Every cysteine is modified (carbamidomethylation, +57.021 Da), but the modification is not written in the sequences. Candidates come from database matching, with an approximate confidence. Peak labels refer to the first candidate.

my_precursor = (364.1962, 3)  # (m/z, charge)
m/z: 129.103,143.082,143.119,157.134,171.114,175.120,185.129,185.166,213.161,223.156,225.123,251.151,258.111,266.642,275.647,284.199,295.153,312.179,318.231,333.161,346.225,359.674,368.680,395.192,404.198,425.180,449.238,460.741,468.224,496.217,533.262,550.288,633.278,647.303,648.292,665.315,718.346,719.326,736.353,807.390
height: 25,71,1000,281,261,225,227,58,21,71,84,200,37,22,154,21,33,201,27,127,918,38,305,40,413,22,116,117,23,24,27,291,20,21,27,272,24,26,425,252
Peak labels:
y1 +R 175.12
y2 +H 312.18
y3 +H 449.24
y3^2 225.12
y4 +T 550.29
y4^2 275.65
y5 +D 665.32
y5^2 333.16
y6 +A 736.35
y6^2 368.68
y7 +A 807.39
y7^2 404.20
y8^2 +L 460.74
b2 +AV 171.11
b3 +L 284.20
y2-17 295.15
y4-17 533.26
y4-18^2 266.64
y5-18 647.30
y5-17 648.29
y6-18 718.35
y6-17 719.33
y6-18^2 359.67
y7-18^2 395.19
a2 143.12
int AA 143.08
int LA-28 157.13
int LA 185.13
int VL-28 185.17
int VL 213.16
int AAD 258.11
int ADTH 425.18
Putative peptide: AVLAADTHHR
Estimated probability: 99%
Other possibilities: none found
Chemical formula: C46H75N17O14
Mass error: -1.1 ppm
Bonds covered: 8 of 9
Protein: WD repeat-containing protein 26 (LOC113497806, A0A7E5VZ16)
Taxon: Trichoplusia ni
Measured neutral mass: 1089.567 Da

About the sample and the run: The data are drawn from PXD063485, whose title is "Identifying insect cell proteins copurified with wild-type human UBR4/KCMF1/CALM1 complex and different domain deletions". The sample was taken from Trichoplusia ni. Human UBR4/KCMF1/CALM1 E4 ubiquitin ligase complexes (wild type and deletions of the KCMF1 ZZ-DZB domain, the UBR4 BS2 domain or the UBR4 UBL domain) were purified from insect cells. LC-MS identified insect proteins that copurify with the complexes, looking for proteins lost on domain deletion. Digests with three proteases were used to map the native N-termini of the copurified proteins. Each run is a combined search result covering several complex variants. Experimental condition: strain: High Five cells; material: purified recombinant human UBR4/KCMF1/CALM1 complex with copurified insect proteins; extract: HisTrap affinity and size-exclusion purification. The sample was digested using trypsin. Spectra from Orbitrap Exploris 480, fragmentation method HCD.